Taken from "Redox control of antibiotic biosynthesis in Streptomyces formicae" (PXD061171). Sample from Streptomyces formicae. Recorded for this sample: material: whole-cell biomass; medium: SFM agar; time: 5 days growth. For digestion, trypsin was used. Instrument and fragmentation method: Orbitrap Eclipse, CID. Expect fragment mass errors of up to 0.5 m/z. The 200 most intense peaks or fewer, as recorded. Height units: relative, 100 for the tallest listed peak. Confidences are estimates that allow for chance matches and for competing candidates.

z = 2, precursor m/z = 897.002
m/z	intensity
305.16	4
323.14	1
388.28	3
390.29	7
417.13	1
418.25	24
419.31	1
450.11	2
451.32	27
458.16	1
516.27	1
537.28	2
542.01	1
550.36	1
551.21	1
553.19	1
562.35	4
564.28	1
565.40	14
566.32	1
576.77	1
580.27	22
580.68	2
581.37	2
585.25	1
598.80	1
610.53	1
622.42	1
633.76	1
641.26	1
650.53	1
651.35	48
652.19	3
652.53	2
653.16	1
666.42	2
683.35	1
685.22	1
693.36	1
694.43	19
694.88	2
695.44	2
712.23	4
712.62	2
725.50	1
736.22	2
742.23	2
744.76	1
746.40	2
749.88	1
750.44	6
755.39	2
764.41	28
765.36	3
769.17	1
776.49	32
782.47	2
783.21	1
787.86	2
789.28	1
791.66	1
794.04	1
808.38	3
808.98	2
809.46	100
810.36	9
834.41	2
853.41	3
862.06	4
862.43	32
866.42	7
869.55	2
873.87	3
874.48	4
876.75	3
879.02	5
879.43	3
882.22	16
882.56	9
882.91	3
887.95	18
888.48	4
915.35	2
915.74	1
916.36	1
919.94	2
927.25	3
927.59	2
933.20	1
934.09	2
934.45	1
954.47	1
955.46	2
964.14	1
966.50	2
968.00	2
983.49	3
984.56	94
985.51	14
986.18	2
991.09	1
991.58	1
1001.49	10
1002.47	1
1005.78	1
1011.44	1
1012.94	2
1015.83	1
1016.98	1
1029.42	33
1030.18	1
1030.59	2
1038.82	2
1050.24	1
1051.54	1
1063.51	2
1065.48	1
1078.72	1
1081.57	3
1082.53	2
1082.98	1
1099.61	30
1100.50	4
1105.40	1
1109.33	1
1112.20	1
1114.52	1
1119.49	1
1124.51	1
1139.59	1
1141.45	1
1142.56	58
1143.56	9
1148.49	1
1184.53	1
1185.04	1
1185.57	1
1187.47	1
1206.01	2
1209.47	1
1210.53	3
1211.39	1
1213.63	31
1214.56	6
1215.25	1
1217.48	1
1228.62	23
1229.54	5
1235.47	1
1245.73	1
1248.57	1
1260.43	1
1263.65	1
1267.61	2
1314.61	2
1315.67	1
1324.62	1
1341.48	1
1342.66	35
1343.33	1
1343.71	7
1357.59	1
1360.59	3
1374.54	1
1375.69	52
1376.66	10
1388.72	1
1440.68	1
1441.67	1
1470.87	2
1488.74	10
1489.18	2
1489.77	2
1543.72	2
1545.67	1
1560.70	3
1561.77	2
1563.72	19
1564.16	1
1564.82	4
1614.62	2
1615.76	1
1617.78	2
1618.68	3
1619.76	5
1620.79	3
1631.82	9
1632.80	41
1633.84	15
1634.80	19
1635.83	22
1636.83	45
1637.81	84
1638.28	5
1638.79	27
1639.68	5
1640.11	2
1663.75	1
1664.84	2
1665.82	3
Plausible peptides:
1. (tmtpro)-LFEDGYIAEK(tmtpro) - confident
Mods: a TMTpro tag on the N-terminus and a TMTpro tag on K10; Chemical formula: C71[13C]14H131N13[15N]4O24; Backbone bonds with an ion: 9 of 9; Neutral mass: 1791.989 Da; Order not shown by the fragments: none
Identified fragments: {"390.29": "a1+", "418.25": "b1+", "419.31": "b1+ iso1", "451.32": "y1+", "562.35": "y2-H2O+", "565.40": "b2+", "566.32": "b2+ iso1", "580.27": "y2+", "651.35": "y3+", "652.19": "y3+ iso1", "694.43": "b3+", "764.41": "y4+", "765.36": "y4+ iso1", "809.46": "b4+", "810.36": "b4+ iso1", "866.42": "b5+", "887.95": "precursor-H2O++", "927.59": "y5+", "966.50": "y6-H2O+", "984.56": "y6+", "985.51": "y6+ iso1", "1001.49": "a6+", "1029.42": "b6+", "1081.57": "y7-H2O+", "1099.61": "y7+", "1100.50": "y7+ iso1", "1142.56": "b7+", "1143.56": "b7+ iso1", "1210.53": "y8-H2O+", "1211.39": "y8-H2O+ iso1", "1213.63": "b8+", "1214.56": "b8+ iso1", "1228.62": "y8+", "1229.54": "y8+ iso1", "1342.66": "b9+", "1375.69": "y9+", "1376.66": "y9+ iso1"}